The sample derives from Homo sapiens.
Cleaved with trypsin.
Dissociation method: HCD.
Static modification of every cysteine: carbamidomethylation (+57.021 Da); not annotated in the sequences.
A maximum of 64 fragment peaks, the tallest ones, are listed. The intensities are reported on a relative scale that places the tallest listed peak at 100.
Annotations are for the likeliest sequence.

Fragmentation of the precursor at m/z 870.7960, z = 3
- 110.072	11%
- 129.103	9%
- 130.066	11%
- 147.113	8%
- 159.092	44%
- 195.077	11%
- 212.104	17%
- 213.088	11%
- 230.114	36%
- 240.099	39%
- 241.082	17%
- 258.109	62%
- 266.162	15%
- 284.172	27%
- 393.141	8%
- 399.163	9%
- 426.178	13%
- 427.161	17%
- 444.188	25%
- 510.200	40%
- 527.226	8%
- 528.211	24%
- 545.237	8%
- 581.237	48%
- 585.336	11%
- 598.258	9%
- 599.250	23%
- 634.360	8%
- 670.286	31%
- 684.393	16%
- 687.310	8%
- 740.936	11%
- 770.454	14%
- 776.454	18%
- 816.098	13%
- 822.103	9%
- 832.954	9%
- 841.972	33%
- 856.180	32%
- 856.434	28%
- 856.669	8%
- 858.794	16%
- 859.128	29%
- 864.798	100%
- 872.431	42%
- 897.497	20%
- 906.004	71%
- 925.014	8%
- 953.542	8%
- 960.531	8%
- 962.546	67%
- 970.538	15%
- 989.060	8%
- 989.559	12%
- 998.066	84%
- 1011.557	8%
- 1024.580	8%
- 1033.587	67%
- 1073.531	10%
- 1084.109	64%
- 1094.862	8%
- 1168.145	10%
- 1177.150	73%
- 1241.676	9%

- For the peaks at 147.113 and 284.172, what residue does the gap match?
  That is a gap of 137.059, so it matches histidine (H) (residue mass 137.059).

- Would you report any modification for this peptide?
  No, none.

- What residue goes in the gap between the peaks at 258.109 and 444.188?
  Peak-to-peak difference 186.079; matches tryptophan (W), residue mass 186.079.

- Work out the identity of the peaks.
  147.113 is y1 +K, 284.172 is y2 +H, 585.336 is y5 +TSL, 770.454 is y7 +GK, 970.538 is y9 +AE, 684.393 is y12^2+ +RLQ, 740.936 is y13^2+ +I, 776.454 is y14^2+ +A, 841.972 is y15^2+ +M, 906.004 is y16^2+ +Q, 962.546 is y17^2+ +I, 998.066 is y18^2+ +A, 1033.587 is y19^2+ +A, 1084.109 is y20^2+ +T, 1177.150 is y21^2+ +W, 1241.676 is y22^2+ +E, 258.109 is b2 +QE, 444.188 is b3 +W, 545.237 is b4 +T, 687.310 is b6 +AA, 129.103 is y1-18, 266.162 is y2-18, 897.497 is y16-17^2+, 953.542 is y17-18^2+, 989.060 is y18-18^2+, 989.559 is y18-17^2+, 1024.580 is y19-18^2+, 1168.145 is y21-18^2+, 240.099 is b2-18, 241.082 is b2-17, 426.178 is b3-18, 427.161 is b3-17, 527.226 is b4-18, 528.211 is b4-17, 598.258 is b5-18, 599.250 is b5-17, 670.286 is b6-17, 230.114 is a2, 864.798 is precursor-18^3+, 110.072 is imm(H), 159.092 is imm(W)

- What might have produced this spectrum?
  QEWTAAIQMAIRLQAEGKTSLHK
Estimated probability: 99%

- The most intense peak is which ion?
  m/z 864.798 = precursor-18^3+; the whole peptide after loss of water.

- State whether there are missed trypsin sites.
  2 missed, following R12 and K18.